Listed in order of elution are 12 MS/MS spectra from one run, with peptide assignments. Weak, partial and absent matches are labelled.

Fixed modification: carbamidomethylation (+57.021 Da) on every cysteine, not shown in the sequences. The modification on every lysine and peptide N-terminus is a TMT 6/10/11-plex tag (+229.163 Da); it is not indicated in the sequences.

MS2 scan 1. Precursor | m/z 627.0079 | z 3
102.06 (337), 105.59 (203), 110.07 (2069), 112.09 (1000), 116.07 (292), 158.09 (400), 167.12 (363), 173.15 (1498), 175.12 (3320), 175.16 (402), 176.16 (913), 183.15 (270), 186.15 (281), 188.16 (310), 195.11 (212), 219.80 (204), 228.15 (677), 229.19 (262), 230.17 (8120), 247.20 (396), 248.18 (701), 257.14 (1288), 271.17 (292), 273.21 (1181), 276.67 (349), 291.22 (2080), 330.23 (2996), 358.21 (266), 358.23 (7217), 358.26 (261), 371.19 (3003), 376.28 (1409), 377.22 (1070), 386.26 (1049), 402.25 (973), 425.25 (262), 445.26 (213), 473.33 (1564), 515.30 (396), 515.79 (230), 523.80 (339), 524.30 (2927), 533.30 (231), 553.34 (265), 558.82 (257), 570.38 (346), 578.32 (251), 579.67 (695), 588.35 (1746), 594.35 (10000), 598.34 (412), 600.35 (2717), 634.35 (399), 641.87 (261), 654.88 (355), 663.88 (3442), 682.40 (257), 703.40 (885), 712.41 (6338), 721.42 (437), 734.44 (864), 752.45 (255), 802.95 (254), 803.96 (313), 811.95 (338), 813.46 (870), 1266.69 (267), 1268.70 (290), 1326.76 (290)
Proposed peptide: QPPISPT[Phospho]SKTER, probability 0.40; QPPIS[Phospho]PTSKTER, probability 0.35; QPPISPTS[Phospho]KTER, probability 0.15; QPPISPTSKT[Phospho]ER, probability 0.10
Too few site-determining ions to place the modification firmly.
Interpreted peaks, taking the likeliest candidate: 102.06 -> imm. E | 112.09 -> imm. R-17 | 158.09 -> y1-17 | 167.12 -> internal PP-28 | 175.12 -> y1 | 195.11 -> internal PP | 230.17 -> cleaved tag | 330.23 -> a1 | 358.23 -> b1 | 425.25 -> y5^2 | 515.30 -> y7-98^2 | 558.82 -> y8-98^2 | 594.35 -> precursor-98^3 | 663.88 -> y10-98^2 | 712.41 -> y11-98^2 | 734.44 -> b5-18 | 752.45 -> b5 | 803.96 -> b11-98^2 | 1326.76 -> y10-98

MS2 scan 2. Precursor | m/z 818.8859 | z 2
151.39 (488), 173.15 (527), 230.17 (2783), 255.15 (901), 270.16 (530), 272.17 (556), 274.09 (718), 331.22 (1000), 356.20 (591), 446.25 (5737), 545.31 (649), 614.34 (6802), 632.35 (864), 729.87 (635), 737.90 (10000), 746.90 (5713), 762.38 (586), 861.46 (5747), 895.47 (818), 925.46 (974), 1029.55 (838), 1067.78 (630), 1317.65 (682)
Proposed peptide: TDVS[Phospho]PPSPQM[Oxidation]PR, probability 0.75; TDVSPPS[Phospho]PQM[Oxidation]PR, probability 0.25
Too few site-determining ions to place the modification firmly.
Interpreted peaks, taking the likeliest candidate: 230.17 -> cleaved tag | 255.15 -> y2-17 | 272.17 -> y2 | 331.22 -> b1 | 446.25 -> b2 | 545.31 -> b3 | 614.34 -> b4-98 | 861.46 -> y8-64 | 895.47 -> b7-98 | 925.46 -> y8

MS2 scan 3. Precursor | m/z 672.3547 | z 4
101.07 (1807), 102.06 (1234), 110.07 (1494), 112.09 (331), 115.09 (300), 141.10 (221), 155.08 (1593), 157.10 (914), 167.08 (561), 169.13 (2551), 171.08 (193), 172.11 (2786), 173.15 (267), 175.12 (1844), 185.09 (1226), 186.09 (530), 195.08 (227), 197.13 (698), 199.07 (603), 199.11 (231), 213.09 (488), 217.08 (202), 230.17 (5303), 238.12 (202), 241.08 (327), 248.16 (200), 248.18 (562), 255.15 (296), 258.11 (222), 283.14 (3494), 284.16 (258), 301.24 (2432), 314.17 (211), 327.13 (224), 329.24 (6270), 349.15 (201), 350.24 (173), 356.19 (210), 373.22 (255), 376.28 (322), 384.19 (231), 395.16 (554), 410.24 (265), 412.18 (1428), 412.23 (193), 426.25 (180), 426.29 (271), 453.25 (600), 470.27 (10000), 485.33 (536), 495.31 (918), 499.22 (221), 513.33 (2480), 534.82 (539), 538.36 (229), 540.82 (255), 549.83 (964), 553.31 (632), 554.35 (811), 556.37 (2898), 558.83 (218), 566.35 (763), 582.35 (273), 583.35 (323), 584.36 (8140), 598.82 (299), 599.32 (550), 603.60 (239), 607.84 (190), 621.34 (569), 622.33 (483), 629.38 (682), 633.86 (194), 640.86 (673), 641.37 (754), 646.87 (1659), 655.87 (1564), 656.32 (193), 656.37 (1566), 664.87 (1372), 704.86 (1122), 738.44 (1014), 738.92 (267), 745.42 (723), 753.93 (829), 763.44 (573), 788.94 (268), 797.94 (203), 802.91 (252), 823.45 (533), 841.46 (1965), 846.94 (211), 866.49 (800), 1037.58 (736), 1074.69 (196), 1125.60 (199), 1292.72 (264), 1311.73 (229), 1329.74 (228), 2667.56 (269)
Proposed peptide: VPSAPGQESPVPDTKST[Phospho]PPTR, probability 0.85; VPSAPGQESPVPDTKS[Phospho]TPPTR, probability 0.05; VPSAPGQESPVPDT[Phospho]KSTPPTR, probability 0.05
Too few site-determining ions to place the modification firmly.
Bond coverage: 13 of 20; Order not shown by the fragments: P5-G6, E8-S9, P10-V11, T14-T17, P19-T20
Interpreted peaks, taking the likeliest candidate: 101.07 -> imm. Q | 102.06 -> imm. E | 112.09 -> imm. R-17 | 155.08 -> internal PG | 157.10 -> internal PS-28 | 167.08 -> internal PS-18 | 169.13 -> internal PV-28 | 175.12 -> y1 | 185.09 -> internal PS | 186.09 -> internal GQ | 197.13 -> internal PV | 199.07 -> internal ES-18 | 199.11 -> internal PT | 213.09 -> internal PD | 217.08 -> internal ES | 230.17 -> cleaved tag | 258.11 -> internal QE | 283.14 -> internal PGQ | 284.16 -> internal SPV | 301.24 -> a1 | 329.24 -> b1 | 356.19 -> y3-17 | 373.22 -> y3 | 412.18 -> internal PGQE | 426.29 -> b2 | 453.25 -> y4-17 | 470.27 -> y4 | 485.33 -> a3 | 495.31 -> b3-18 | 499.22 -> internal PGQES | 513.33 -> b3 | 549.83 -> y8-98^2 | 553.31 -> y5-98 | 556.37 -> a4 | 566.35 -> b4-18 | 584.36 -> b4 | 598.82 -> y8^2 | 655.87 -> y10-98^2 | 656.32 -> y9^2 | 656.37 -> y10-98^2 iso1 | 704.86 -> y10^2 | 738.44 -> b6 | 753.93 -> y12-98^2 | 802.91 -> y12^2 | 866.49 -> b7

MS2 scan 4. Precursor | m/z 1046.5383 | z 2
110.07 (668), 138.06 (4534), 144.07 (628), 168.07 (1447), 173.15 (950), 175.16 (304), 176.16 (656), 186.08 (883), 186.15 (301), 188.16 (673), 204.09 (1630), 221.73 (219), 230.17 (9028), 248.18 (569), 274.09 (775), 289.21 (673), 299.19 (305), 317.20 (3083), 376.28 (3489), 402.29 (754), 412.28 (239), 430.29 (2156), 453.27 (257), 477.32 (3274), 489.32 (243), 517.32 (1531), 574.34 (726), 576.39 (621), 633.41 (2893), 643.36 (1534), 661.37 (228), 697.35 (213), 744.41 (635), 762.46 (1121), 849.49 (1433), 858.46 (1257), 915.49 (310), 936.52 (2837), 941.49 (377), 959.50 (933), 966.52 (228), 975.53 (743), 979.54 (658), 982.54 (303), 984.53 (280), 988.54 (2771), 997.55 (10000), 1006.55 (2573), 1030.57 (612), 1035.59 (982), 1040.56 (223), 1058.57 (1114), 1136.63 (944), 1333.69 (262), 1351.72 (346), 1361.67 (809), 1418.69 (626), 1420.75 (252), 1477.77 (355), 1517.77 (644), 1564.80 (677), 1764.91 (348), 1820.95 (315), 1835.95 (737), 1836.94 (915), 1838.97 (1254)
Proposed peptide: SLSGST[Phospho]NTVSSEGVTK, probability 0.70; SLSGS[Phospho]TNTVSSEGVTK, probability 0.25
Too few site-determining ions to place the modification firmly.
Interpreted peaks, taking the likeliest candidate: 230.17 -> cleaved tag | 289.21 -> a1 | 317.20 -> b1 | 376.28 -> y1 | 402.29 -> a2 | 412.28 -> b2-18 | 430.29 -> b2 | 477.32 -> y2 | 489.32 -> a3 | 517.32 -> b3 | 574.34 -> b4 | 576.39 -> y3 | 633.41 -> y4 | 643.36 -> b5-18 | 661.37 -> b5 | 744.41 -> b6-98 | 762.46 -> y5 | 849.49 -> y6 | 858.46 -> b7-98 | 936.52 -> y7 | 959.50 -> b8-98 | 997.55 -> precursor-98^2 | 1035.59 -> y8 | 1058.57 -> b9-98 | 1136.63 -> y9 | 1361.67 -> b12-98 | 1418.69 -> b13-98 | 1420.75 -> y12-98 | 1477.77 -> y13-98 | 1517.77 -> b14-98 | 1564.80 -> y14-98

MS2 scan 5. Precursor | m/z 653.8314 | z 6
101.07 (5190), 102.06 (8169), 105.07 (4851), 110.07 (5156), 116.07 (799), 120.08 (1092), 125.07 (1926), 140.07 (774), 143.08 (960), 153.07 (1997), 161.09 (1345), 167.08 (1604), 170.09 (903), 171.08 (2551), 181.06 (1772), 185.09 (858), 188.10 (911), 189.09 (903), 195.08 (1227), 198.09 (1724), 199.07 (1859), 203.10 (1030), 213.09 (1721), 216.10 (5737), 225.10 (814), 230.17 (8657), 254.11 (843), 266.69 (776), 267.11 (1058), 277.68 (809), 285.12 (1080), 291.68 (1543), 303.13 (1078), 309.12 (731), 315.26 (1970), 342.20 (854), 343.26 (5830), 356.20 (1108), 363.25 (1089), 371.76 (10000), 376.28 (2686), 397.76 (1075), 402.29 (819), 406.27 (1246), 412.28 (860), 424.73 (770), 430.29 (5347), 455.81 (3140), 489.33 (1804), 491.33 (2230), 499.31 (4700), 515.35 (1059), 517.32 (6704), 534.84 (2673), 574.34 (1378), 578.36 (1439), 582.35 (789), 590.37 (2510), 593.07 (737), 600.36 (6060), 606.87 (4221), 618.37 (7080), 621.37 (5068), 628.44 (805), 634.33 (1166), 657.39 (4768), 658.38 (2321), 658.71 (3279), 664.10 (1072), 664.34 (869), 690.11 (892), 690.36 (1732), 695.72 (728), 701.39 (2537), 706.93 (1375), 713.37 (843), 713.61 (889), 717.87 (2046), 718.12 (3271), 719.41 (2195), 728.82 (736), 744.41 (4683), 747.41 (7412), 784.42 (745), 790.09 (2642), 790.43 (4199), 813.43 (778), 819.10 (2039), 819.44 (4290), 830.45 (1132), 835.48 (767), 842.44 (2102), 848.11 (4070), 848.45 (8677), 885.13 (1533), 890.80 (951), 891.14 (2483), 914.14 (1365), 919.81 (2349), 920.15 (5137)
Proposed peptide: LSSTETSQSQSSHEEFRQEVTGSSAVS[Phospho]PIRK, probability 0.98
Bond coverage: 8 of 30; Order not shown by the fragments: T6-S27, P28-I29
Interpreted peaks: 101.07 -> imm. Q | 102.06 -> imm. E | 110.07 -> imm. H | 120.08 -> imm. F | 161.09 -> internal ST-28 | 171.08 -> internal ST-18 | 188.10 -> internal SQ-28 | 189.09 -> internal ST | 198.09 -> internal SQ-18 | 216.10 -> internal SQ | 225.10 -> internal SH | 230.17 -> cleaved tag | 266.69 -> y2^2 | 267.11 -> internal HE | 285.12 -> internal SQS-18 | 303.13 -> internal SQS | 315.26 -> a1 | 343.26 -> b1 | 363.25 -> y4-17^2 | 371.76 -> y4^2 | 376.28 -> y1 | 402.29 -> a2 | 406.27 -> y5-98^2 | 412.28 -> b2-18 | 430.29 -> b2 | 455.81 -> y6-98^2 | 489.33 -> a3 | 491.33 -> y7-98^2 | 499.31 -> b3-18 | 515.35 -> y2-17 | 517.32 -> b3 | 534.84 -> y8-98^2 | 578.36 -> y9-98^2 | 590.37 -> a4 | 600.36 -> b4-18 | 606.87 -> y10-98^2 | 618.37 -> b4 | 628.44 -> y3-17 | 657.39 -> y11-98^2 | 706.93 -> y12-98^2 | 719.41 -> a5 | 747.41 -> b5 | 830.45 -> b6-18 | 835.48 -> y14-98^2

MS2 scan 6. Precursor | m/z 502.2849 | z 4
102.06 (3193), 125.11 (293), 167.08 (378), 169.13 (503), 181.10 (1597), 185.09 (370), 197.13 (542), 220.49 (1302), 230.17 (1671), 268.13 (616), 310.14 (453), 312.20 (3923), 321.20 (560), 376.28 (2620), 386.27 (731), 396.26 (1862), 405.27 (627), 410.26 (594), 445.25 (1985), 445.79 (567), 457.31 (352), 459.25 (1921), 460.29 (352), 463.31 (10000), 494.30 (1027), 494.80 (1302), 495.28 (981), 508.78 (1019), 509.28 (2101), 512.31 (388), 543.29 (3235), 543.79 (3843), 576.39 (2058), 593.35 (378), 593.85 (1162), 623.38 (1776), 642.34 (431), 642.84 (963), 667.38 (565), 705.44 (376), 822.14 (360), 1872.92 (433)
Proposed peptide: RAPS[Phospho]PVVSPTELSK, probability 0.99
Bond coverage: 8 of 13; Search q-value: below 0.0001; Order not shown by the fragments: P3-V6, S8-T10
Interpreted peaks: 102.06 -> imm. E | 167.08 -> internal SP-18 | 169.13 -> internal PV-28 | 185.09 -> internal SP | 197.13 -> internal PV | 230.17 -> cleaved tag | 312.20 -> b4-98^2 | 376.28 -> y1 | 386.27 -> b1 | 410.26 -> b6-98^2 | 457.31 -> b2 | 459.25 -> b6^2 | 463.31 -> y2 | 508.78 -> b7^2 | 543.29 -> b8-18^2 | 543.79 -> b8-18^2 iso1 | 576.39 -> y3 | 623.38 -> b4-98 | 642.34 -> b10-18^2 | 642.84 -> b10-17^2 | 705.44 -> y4

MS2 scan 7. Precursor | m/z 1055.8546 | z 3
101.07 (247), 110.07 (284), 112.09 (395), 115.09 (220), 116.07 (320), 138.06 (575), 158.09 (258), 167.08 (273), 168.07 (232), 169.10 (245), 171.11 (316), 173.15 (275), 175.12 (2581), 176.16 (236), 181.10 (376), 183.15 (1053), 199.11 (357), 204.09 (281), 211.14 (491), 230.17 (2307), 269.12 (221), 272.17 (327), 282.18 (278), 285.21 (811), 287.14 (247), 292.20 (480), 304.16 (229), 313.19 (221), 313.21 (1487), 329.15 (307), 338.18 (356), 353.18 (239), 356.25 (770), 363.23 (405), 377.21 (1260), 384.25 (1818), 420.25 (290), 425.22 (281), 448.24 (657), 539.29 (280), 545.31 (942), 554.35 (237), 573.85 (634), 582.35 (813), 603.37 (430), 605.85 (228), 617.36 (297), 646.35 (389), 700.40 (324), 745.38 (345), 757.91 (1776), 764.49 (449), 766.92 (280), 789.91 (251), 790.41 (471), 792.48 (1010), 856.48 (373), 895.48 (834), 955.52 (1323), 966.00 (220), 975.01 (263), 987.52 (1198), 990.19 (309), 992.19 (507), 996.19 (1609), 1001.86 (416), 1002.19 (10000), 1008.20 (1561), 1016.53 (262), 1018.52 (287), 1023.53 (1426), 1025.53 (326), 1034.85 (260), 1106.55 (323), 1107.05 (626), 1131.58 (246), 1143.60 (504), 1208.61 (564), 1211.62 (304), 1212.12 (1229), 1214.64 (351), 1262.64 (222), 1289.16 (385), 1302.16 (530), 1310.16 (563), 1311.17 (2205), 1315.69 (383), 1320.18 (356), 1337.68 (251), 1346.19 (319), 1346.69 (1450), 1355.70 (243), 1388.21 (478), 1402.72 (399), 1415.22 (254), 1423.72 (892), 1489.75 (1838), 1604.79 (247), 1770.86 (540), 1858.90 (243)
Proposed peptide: M[Oxidation]APTPIPTRS[Phospho]PSDSSTASTPIAEQIER, probability 0.70; M[Oxidation]APTPIPTRSPS[Phospho]DSSTASTPIAEQIER, probability 0.30
Too few site-determining ions to place the modification firmly.
Interpreted peaks, taking the likeliest candidate: 101.07 -> imm. Q | 112.09 -> imm. R-17 | 158.09 -> y1-17 | 175.12 -> y1 | 230.17 -> cleaved tag | 282.18 -> internal PIA | 287.14 -> y2-17 | 304.16 -> y2 | 329.15 -> internal AEQ | 377.21 -> b1 | 384.25 -> b2-64 | 420.25 -> a2 | 448.24 -> b2 | 539.29 -> internal PIAEQ | 582.35 -> b4-64 | 605.85 -> b9^2 | 646.35 -> b4 | 745.38 -> y6 | 789.91 -> b13-98^2 | 790.41 -> b13-98^2 iso1 | 792.48 -> b6-64 | 856.48 -> b6 | 955.52 -> y8 | 1106.55 -> y21-98^2 | 1107.05 -> y21-98^2 iso1 | 1143.60 -> y10 | 1211.62 -> y23-98^2 | 1214.64 -> y11 | 1315.69 -> y12 | 1346.19 -> y26-98^2 | 1402.72 -> y13 | 1489.75 -> y14 | 1604.79 -> y15 | 1770.86 -> y17-18

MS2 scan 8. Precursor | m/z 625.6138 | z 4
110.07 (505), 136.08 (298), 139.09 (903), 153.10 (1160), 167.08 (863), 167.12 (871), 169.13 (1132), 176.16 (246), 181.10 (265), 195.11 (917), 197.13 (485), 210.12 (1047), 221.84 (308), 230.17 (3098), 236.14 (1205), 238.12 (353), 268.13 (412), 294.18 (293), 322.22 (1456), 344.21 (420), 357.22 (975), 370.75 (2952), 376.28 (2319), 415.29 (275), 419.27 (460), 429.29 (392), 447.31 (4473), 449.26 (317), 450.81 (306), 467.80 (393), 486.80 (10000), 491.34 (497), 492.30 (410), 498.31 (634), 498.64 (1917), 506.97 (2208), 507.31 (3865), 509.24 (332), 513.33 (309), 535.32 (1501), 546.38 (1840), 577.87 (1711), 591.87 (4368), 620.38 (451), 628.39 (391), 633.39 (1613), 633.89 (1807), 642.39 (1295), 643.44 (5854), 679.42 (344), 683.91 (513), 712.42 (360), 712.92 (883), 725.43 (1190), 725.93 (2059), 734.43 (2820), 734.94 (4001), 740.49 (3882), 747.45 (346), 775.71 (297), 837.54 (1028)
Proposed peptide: NVGKDPLTT[Phospho]TPPPPVAK, probability 0.35; NVGKDPLT[Phospho]TTPPPPVAK, probability 0.35; NVGKDPLTTT[Phospho]PPPPVAK, probability 0.25
Too few site-determining ions to place the modification firmly.
Interpreted peaks, taking the likeliest candidate: 167.12 -> internal PP-28 | 169.13 -> internal PV-28 | 195.11 -> internal PP | 197.13 -> internal PV | 230.17 -> cleaved tag | 294.18 -> internal PPV | 322.22 -> y4^2 | 344.21 -> b1 | 370.75 -> y5^2 | 376.28 -> y1 | 415.29 -> a2 | 419.27 -> y6^2 | 429.29 -> b4^2 | 447.31 -> y2 | 467.80 -> y7^2 | 486.80 -> b5^2 | 535.32 -> b6^2 | 546.38 -> y3 | 591.87 -> b7^2 | 633.39 -> b8-18^2 | 633.89 -> b8-18^2 iso1 | 642.39 -> b8^2 | 643.44 -> y4 | 683.91 -> b9-98^2 | 734.43 -> b10-98^2 | 734.94 -> b10-98^2 iso1 | 740.49 -> y5 | 837.54 -> y6

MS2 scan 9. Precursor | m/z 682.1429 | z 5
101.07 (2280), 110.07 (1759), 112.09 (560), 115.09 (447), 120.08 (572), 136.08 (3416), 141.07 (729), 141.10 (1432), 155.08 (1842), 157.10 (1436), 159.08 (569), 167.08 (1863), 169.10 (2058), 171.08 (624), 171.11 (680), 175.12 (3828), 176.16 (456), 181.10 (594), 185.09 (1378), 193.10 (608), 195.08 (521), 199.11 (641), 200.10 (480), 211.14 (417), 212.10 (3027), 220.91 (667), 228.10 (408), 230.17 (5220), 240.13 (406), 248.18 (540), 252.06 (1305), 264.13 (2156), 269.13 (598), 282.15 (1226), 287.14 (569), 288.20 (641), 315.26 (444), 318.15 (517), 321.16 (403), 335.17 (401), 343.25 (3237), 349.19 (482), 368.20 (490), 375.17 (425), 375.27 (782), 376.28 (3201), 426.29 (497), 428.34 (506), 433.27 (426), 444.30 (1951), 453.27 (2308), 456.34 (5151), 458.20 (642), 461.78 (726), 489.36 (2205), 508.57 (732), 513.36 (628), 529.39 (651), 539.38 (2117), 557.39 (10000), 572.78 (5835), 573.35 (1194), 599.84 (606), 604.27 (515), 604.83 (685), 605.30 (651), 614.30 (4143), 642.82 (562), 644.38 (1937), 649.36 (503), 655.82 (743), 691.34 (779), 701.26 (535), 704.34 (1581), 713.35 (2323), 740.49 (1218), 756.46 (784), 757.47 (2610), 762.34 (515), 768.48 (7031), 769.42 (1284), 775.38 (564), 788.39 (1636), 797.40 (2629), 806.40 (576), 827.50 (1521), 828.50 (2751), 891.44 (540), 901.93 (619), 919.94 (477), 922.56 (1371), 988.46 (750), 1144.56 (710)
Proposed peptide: LLTPNPGYGTQVGTSPAPTT[Phospho]PTEEEDLRR, probability 0.85
Bond coverage: 9 of 28; Order not shown by the fragments: P4-N5, P6-G7, Y8-A17, P18-T20, P21-D26, L27-R28
Interpreted peaks: 101.07 -> imm. Q | 112.09 -> imm. R-17 | 136.08 -> imm. Y | 141.07 -> internal GT-18 | 141.10 -> internal PA-28 | 155.08 -> internal PG | 157.10 -> internal VG | 159.08 -> internal GT | 167.08 -> internal SP-18 | 169.10 -> internal PA | 171.11 -> internal TP-28 | 175.12 -> y1 | 181.10 -> internal TP-18 | 185.09 -> internal SP | 199.11 -> internal TP | 212.10 -> internal PN | 230.17 -> cleaved tag | 269.13 -> internal NPG | 287.14 -> internal GTQ | 315.26 -> a1 | 318.15 -> internal PGY | 343.25 -> b1 | 375.17 -> internal PGYG | 426.29 -> y3-18 | 428.34 -> a2 | 444.30 -> y3 | 456.34 -> b2 | 508.57 -> y12^3 | 529.39 -> a3 | 539.38 -> b3-18 | 557.39 -> b3 | 572.78 -> y9^2 | 604.27 -> internal PGYGTQ | 614.30 -> y10-98^2 | 701.26 -> internal PTEEED | 713.35 -> y12-98^2 | 740.49 -> a5 | 762.34 -> y12^2 | 768.48 -> b5 | 797.40 -> y14-98^2 | 891.44 -> y16-98^2 | 922.56 -> b7 | 1144.56 -> y9

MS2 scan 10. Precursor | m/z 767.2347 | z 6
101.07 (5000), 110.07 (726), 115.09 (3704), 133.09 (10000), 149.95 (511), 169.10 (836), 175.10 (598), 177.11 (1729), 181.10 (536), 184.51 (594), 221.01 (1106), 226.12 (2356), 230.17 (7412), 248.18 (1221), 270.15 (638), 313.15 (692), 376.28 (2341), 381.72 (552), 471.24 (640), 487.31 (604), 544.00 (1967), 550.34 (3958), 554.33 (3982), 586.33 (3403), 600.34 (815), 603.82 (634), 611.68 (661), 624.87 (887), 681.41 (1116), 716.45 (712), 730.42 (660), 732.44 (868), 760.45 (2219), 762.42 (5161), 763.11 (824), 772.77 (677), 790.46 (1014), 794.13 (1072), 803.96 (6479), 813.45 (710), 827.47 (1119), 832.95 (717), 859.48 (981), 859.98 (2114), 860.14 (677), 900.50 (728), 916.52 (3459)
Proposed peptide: M[Oxidation]NQLLSRT[Phospho]PALS[Phospho]PQRPLTTQQPQSGTLKEPDSSK, probability 0.45; M[Oxidation]NQLLS[Phospho]RTPALS[Phospho]PQRPLTTQQPQSGTLKEPDSSK, probability 0.15; M[Oxidation]NQLLSRT[Phospho]PALSPQRPLT[Phospho]TQQPQSGTLKEPDSSK, probability 0.05; M[Oxidation]NQLLSRT[Phospho]PALSPQRPLTT[Phospho]QQPQSGTLKEPDSSK, probability 0.05
Too few site-determining ions to place the modification firmly.
Interpreted peaks, taking the likeliest candidate: 101.07 -> imm. Q | 230.17 -> cleaved tag | 313.15 -> internal PQS | 376.28 -> y1 | 381.72 -> y5^2 | 550.34 -> y3 | 586.33 -> b8-98^2 | 624.87 -> y7^2 | 681.41 -> y8^2 | 760.45 -> y10^2 | 762.42 -> y5 | 803.96 -> y11^2 | 827.47 -> b5-18 | 859.48 -> y12-17^2 | 916.52 -> y13^2

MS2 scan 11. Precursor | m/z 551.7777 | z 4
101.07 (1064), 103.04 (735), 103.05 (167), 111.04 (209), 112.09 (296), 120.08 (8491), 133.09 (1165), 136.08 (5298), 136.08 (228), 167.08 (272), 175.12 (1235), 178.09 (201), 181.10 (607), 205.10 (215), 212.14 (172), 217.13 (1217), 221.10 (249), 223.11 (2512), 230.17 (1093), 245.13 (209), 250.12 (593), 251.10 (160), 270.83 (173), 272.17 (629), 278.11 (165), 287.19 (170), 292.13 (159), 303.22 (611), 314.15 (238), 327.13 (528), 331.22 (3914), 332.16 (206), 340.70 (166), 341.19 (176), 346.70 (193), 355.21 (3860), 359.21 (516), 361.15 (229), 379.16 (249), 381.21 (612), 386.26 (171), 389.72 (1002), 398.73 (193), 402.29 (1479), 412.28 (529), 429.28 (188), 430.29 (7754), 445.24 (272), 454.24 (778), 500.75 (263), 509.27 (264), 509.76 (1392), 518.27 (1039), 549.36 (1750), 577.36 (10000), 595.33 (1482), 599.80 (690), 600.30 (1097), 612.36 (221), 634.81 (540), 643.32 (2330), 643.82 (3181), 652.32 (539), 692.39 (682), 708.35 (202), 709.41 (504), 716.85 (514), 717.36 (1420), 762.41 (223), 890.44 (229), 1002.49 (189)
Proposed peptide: TVFPFSYQES[Phospho]PPRSPR, probability 0.99
Bond coverage: 8 of 15; Order not shown by the fragments: P4-S10, P12-R13
Interpreted peaks: 101.07 -> imm. Q | 112.09 -> imm. R-17 | 120.08 -> imm. F | 136.08 -> imm. Y | 175.12 -> y1 | 217.13 -> internal FP-28 | 223.11 -> internal SY-28 | 230.17 -> cleaved tag | 245.13 -> internal FP | 251.10 -> internal SY | 272.17 -> y2 | 292.13 -> internal YQ | 303.22 -> a1 | 314.15 -> internal PFS-18 | 331.22 -> b1 | 332.16 -> internal PFS | 341.19 -> y3-18 | 346.70 -> y6-17^2 | 355.21 -> y6^2 | 359.21 -> y3 | 361.15 -> internal SYQ-18 | 379.16 -> internal SYQ | 389.72 -> y7-98^2 | 402.29 -> a2 | 412.28 -> b2-18 | 430.29 -> b2 | 454.24 -> y8-98^2 | 518.27 -> y9-98^2 | 549.36 -> a3 | 577.36 -> b3 | 595.33 -> y5-17 | 599.80 -> y10-98^2 | 612.36 -> y5 | 643.32 -> y11-98^2 | 643.82 -> y11-98^2 iso1 | 692.39 -> y6-17 | 709.41 -> y6 | 716.85 -> y12-98^2

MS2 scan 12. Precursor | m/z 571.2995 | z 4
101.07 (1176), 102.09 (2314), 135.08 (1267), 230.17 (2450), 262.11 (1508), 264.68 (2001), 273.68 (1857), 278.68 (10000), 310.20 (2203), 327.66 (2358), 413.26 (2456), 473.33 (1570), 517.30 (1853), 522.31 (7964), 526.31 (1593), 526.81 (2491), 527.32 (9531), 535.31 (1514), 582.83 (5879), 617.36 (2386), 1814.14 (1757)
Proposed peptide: SRT[Phospho]PSLPT[Phospho]PPTREPK, probability 0.70; S[Phospho]RTPSLPT[Phospho]PPTREPK, probability 0.05; SRT[Phospho]PSLPTPPT[Phospho]REPK, probability 0.05
Too few site-determining ions to place the modification firmly.
Interpreted peaks, taking the likeliest candidate: 230.17 -> cleaved tag | 278.68 -> b3-98^2 | 327.66 -> b3^2 | 473.33 -> y2 | 527.32 -> y7^2 | 617.36 -> y9-98^2

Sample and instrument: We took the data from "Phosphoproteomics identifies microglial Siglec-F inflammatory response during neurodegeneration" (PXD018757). The specimen is from Mus musculus. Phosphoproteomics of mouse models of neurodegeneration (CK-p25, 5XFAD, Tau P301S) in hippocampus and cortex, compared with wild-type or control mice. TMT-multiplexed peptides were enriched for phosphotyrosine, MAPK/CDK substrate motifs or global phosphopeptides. Experimental condition: method: TMT labelled, phosphopeptide enrichment, LC-MS/MS. Cleaved with trypsin. Fragmentation mode: HCD.